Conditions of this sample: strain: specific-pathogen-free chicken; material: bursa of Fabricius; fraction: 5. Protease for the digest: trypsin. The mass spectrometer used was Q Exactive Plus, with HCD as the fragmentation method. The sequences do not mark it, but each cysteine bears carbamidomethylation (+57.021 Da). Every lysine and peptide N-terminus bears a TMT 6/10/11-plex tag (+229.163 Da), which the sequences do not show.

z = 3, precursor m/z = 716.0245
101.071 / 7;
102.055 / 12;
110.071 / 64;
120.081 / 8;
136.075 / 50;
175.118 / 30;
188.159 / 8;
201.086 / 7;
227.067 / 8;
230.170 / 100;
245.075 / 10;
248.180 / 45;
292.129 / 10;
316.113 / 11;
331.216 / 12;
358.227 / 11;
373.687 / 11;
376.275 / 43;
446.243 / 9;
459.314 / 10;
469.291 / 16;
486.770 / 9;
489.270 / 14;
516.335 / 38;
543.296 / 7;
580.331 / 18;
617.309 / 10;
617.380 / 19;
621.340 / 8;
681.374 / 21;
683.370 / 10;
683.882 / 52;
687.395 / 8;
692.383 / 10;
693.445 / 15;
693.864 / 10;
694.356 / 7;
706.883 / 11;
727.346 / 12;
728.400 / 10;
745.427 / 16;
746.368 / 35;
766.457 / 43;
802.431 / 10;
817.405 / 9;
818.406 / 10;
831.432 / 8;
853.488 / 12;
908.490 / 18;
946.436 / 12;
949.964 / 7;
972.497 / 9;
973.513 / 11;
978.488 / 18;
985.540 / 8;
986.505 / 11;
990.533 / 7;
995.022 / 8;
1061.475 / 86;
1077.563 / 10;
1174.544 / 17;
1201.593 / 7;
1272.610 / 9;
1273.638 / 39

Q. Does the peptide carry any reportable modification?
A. Yes: oxidation on M13.

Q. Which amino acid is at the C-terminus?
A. K = lysine.

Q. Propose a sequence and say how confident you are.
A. QMQEAEDIYQTGM[+15.9949]K - 0.99

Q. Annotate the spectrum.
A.
m/z 230.17: intact tag
m/z 1061.48: b7
m/z 136.08: Y immonium
m/z 376.28: y1
m/z 516.34: y3-CH4SO
m/z 746.37: b4
m/z 681.37: y4
m/z 617.38: y4-CH4SO
m/z 580.33: y3
m/z 489.27: b2
m/z 102.06: E immonium
m/z 316.11: int. AED
m/z 358.23: b1
m/z 459.31: y2-CH4SO
m/z 817.41: b5
m/z 972.50: y6
m/z 101.07: Q immonium
m/z 543.30: y7++

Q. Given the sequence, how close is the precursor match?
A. Compared with the calculated m/z (716.0235), the error amounts to +1.3 ppm.